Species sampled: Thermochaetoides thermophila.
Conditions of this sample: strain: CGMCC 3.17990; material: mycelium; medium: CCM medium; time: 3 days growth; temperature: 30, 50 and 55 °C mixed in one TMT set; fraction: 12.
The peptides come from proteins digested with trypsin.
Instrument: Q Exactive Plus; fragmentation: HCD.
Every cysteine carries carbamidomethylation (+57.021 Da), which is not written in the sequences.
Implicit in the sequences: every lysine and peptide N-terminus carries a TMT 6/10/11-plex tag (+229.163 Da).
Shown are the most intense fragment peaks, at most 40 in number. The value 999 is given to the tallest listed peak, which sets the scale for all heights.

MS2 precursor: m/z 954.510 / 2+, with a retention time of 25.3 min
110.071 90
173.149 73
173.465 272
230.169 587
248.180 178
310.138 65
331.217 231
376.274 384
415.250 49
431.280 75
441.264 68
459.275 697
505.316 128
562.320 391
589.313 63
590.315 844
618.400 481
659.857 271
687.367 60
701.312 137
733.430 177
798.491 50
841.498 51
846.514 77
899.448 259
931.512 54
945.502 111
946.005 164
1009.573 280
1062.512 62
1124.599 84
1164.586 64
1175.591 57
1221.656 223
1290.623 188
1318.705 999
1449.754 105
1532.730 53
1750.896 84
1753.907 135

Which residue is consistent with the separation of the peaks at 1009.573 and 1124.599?
The gap amounts to 115.026; the matching residue is aspartate (D) at residue mass 115.027.

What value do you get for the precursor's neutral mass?
1907.005 Da, where the mass equals 2 times (m/z − 1.00728).

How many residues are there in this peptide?
Length: 12 residues.

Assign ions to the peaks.
- y1, 376.27
- y2, 505.32
- y3, 618.40
- y4, 733.43
- y5, 846.51
- y6, 1009.57
- y7, 1124.60
- y8, 1221.66
- y9, 1318.71
- y9(2+), 659.86
- y10, 1449.75
- b1, 331.22
- b2, 459.28
- b3, 590.32
- b4, 687.37
- b6, 899.45
- b7, 1062.51
- b8, 1175.59
- b9, 1290.62
- b11, 1532.73
- b2-H2O, 441.26
- a2, 431.28
- a3, 562.32
- prec-H2O(2+), 945.50
- prec-NH3(2+), 946.01
- int(PPD), 310.14
- int(PPDYID), 701.31
- intact tag, 230.17

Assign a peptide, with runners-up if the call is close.
#1 TQMPPDYIDLEK (high, 99%)

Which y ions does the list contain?
y1, y2, y3, y4, y5, y6, y7, y8, y9 and y10.

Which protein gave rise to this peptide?
Putative golgi vesicle protein (CTHT_0032960, G0S5H3, Chaetomium thermophilum), residues 40 to 51.